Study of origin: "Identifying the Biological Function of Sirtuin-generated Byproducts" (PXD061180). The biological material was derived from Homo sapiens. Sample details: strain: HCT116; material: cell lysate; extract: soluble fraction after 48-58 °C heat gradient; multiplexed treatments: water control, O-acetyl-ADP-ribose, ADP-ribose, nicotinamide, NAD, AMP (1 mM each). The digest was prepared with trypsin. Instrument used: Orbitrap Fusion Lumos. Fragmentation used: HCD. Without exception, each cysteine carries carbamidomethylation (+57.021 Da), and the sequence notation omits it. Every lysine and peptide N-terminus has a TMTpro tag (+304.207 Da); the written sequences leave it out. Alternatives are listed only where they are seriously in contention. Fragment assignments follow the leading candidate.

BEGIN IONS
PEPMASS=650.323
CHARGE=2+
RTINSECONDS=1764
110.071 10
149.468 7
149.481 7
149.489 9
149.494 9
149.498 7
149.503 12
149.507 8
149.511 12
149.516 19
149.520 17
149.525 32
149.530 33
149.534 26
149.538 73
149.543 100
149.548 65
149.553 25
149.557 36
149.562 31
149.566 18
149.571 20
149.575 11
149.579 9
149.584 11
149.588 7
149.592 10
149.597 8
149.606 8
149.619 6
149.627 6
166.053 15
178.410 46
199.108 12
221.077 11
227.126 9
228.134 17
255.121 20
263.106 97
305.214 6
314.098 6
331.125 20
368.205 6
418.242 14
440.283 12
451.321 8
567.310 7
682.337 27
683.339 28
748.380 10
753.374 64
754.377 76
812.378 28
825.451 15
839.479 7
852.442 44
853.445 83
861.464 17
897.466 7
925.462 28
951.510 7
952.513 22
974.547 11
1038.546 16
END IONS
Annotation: {"221.077": "y2", "567.310": "b2", "682.337": "b3", "753.374": "b4", "852.442": "b5", "951.510": "b6", "331.125": "y3-18", "305.214": "cleaved tag"}
Peptide: FDDAVVQSD (more likely than not, 80%)
Neutral mass: 1298.631 Da